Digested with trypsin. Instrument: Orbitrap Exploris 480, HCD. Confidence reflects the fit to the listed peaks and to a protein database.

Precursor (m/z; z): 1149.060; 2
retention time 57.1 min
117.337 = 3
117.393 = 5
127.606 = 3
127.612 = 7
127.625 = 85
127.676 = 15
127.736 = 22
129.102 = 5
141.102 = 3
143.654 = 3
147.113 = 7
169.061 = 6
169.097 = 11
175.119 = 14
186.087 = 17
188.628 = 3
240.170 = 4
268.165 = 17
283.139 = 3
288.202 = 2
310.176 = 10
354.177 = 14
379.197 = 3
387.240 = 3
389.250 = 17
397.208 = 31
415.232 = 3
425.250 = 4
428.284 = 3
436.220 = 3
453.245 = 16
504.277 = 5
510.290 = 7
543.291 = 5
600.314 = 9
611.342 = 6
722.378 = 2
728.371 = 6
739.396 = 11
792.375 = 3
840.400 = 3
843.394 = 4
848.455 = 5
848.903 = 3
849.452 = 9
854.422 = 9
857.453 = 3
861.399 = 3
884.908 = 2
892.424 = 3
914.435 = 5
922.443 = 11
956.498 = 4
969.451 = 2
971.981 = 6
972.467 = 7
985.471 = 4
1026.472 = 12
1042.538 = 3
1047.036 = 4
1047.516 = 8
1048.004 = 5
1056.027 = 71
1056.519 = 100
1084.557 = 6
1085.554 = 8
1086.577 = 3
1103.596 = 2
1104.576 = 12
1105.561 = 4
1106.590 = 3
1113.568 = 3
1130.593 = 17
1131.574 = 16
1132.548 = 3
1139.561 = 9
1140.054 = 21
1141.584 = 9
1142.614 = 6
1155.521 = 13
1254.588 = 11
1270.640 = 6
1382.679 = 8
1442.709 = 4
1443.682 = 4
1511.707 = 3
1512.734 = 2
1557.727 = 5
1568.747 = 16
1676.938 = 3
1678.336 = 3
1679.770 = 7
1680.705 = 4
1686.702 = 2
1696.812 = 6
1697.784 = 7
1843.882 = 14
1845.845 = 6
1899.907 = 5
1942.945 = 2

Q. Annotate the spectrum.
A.
129.102: y1-18
147.113: y1
169.061: b2-17
186.087: b2
283.139: b3
310.176: y2
354.177: b4
379.197: y3-18
397.208: y3
510.290: y4
611.342: y5
722.378: y6-17
739.396: y6
854.422: y7
972.467: y17^2
985.471: b19-18^2
1047.516: y19-18^2
1048.004: y19-17^2
1056.519: y19^2
1140.054: prec-18^2
1443.682: b14

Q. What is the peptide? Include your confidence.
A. GQPATFQGEKVEGNDQTISYK
P(correct): 0.99